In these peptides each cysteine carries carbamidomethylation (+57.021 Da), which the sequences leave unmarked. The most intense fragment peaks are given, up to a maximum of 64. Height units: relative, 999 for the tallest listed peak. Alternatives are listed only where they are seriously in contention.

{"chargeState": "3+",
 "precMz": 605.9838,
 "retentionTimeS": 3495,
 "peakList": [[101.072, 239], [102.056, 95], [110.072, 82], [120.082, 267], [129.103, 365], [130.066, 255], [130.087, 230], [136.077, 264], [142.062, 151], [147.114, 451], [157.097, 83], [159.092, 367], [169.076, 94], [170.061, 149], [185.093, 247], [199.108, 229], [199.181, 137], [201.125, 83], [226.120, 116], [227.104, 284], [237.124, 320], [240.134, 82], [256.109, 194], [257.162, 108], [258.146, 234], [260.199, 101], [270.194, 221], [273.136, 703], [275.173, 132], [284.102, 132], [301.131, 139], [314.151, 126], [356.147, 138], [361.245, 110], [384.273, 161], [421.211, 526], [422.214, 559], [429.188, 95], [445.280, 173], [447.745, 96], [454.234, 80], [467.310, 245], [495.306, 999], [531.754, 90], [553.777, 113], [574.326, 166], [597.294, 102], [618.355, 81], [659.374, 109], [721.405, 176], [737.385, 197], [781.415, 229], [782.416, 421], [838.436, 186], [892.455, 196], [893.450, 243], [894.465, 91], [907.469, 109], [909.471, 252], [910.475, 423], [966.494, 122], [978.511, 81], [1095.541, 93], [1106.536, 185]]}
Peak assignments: 101.072 is imm. Q, 102.056 is imm. E, 129.103 is y1-H2O, 130.087 is y1-NH3, 136.077 is imm. Y, 147.114 is y1, 257.162 is y2-H2O, 258.146 is y2-NH3, 270.194 is b2, 275.173 is y2, 356.147 is int(PEE), 445.280 is y4, 454.234 is b8^2, 467.310 is a4, 495.306 is b4, 574.326 is y5, 721.405 is b6, 737.385 is y6, 838.436 is y7, 907.469 is b8, 909.471 is y8, 966.494 is y9, 978.511 is b9, 1095.541 is y10
Proposed peptides:
1. RLPQPEEGATYEGIQK (prob. 70%)
2. RIPQPEEGATYEGIQK (prob. 30%)
Mass alone cannot separate the I and L versions.
Precursor neutral mass: 1814.930 Da

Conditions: Species sampled: Homo sapiens. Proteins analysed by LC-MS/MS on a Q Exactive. The sample: method: Q Exactive, LC-MS/MS. Precursor fragmentation: HCD.